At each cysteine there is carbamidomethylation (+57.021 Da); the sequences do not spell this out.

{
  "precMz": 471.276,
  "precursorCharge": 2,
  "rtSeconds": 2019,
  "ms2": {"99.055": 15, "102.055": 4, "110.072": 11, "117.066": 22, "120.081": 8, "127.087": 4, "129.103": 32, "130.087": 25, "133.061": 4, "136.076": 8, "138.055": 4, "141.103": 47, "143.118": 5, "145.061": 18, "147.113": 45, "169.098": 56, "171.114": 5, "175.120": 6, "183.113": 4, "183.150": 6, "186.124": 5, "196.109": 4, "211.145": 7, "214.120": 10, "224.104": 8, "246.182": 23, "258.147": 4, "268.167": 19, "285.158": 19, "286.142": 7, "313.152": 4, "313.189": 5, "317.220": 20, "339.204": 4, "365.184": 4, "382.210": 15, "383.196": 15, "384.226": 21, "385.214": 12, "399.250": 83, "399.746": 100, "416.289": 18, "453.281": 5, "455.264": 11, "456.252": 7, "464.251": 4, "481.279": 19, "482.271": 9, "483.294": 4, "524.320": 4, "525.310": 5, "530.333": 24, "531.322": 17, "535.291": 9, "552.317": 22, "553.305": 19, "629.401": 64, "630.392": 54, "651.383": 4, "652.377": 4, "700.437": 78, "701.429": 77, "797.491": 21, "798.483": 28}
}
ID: GSPAVNVAVK 99%
Molecular formula: C41H72N12O13; Theoretical neutral mass: 940.5342 Da; Explained intensity: 50%; Cleavages seen: 8 of 9; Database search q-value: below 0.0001; From protein: Transthyretin (TTR, A0A6J2BQ58); Protein positions: 42-51; Protein's organism: Zalophus californianus; Measured neutral mass: 940.537 Da; Stretches of unproven order: G1-S2
Ions assigned:
| m/z | ion |
|---|---|
| 147.113 | y1 |
| 246.182 | y2 |
| 317.220 | y3 |
| 416.289 | y4 |
| 530.333 | y5 |
| 629.401 | y6 |
| 700.437 | y7 |
| 797.491 | y8 |
| 399.250 | y8++ |
| 145.061 | b2 |
| 313.152 | b4 |
| 129.103 | y1-H2O |
| 130.087 | y1-NH3 |
| 224.104 | b3-H2O |
| 117.066 | a2 |
| 214.120 | a3 |
| 285.158 | a4 |
| 268.167 | PAV internal |
| 313.189 | VNV internal |
| 382.210 | PAVN internal |
| 384.226 | AVNV internal |
| 481.279 | PAVNV internal |
| 552.317 | PAVNVA internal |

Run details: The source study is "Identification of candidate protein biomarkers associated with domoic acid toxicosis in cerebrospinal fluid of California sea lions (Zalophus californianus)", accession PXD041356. The sample was sourced from Zalophus californianus. Digestion was done with trypsin. The experiment used Orbitrap Fusion Lumos as its mass spectrometer.